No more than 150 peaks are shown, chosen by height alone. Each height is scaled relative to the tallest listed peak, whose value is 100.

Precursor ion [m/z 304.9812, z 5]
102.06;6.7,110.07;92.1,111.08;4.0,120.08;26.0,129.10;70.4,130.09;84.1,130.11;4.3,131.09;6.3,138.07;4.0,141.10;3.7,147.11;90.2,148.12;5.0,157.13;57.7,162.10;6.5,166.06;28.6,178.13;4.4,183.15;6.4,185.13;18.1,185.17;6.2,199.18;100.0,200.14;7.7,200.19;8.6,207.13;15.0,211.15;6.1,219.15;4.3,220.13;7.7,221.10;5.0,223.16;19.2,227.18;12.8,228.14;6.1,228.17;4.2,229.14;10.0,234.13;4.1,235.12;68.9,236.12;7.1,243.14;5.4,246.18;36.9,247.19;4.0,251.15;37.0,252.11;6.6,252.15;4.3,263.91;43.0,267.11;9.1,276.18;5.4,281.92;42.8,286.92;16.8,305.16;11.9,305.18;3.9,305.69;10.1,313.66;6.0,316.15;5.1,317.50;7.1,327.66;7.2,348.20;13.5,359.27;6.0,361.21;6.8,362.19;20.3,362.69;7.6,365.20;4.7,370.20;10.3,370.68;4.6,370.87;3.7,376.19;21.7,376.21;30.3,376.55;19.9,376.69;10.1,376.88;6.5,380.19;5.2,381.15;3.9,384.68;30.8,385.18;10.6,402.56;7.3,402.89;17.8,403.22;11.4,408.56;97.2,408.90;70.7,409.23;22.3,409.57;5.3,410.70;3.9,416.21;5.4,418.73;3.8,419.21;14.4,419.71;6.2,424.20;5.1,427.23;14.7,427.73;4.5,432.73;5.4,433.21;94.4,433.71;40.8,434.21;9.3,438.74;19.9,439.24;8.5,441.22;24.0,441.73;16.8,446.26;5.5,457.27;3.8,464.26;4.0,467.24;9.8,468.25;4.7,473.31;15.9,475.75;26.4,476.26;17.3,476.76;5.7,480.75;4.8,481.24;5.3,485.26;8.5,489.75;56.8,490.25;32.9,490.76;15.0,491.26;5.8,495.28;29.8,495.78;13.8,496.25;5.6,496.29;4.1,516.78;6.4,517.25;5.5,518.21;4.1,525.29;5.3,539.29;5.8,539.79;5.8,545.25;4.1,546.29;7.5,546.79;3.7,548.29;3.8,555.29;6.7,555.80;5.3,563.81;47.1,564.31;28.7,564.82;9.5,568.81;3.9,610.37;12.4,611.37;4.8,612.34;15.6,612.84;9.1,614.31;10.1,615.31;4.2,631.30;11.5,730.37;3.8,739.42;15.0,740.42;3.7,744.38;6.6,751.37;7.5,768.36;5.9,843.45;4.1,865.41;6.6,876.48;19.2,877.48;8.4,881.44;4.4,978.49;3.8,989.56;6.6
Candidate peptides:
1. ALLPHLHEHNLVK - confident, 99%
Modified residues: none
Formula: C70H113N21O17
Monoisotopic mass: 1519.8623 Da
Mass error: +4.8 ppm
Intensity explained: 46%
Organism: Homo sapiens
Measured neutral mass: 1519.870 Da
Annotated peaks:
102.06  imm. E
110.07  imm. H
111.08  imm. H 13C
129.10  y1-H2O
130.09  y1-NH3
130.11  y1-H2O 13C
131.09  y1-NH3 13C
147.11  y1
148.12  y1 13C
157.13  a2
185.13  b2
228.17  y2-H2O
246.18  y2
247.19  y2 13C
348.20  internal LPH
359.27  y3
361.21  y6-H2O++
365.20  internal HNL
376.21  y9+++
376.55  y9+++ 13C
376.88  y9+++ 13C2
380.19  internal LHE
381.15  internal EHN
408.56  y10+++
408.90  y10+++ 13C
409.23  y10+++ 13C2
409.57  y10+++ 13C3
438.74  y7++
439.24  y7++ 13C
446.26  y11+++
464.26  internal HNLV
473.31  y4
485.26  internal PHLH
495.28  y8++
495.78  y8++ 13C
496.29  y8++ 13C2
518.21  internal HEHN
555.29  y9-NH3++
563.81  y9++
564.31  y9++ 13C
564.82  y9++ 13C2
610.37  y5
611.37  y5 13C
612.34  y10++
612.84  y10++ 13C
614.31  internal PHLHE
615.31  internal PHLHE 13C
739.42  y6
740.42  y6 13C
751.37  internal PHLHEH
876.48  y7
877.48  y7 13C
989.56  y8

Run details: The specimen is from Homo sapiens. The sample: material: saliva; clinical group: healthy; fraction: 5. Fragmentation by HCD.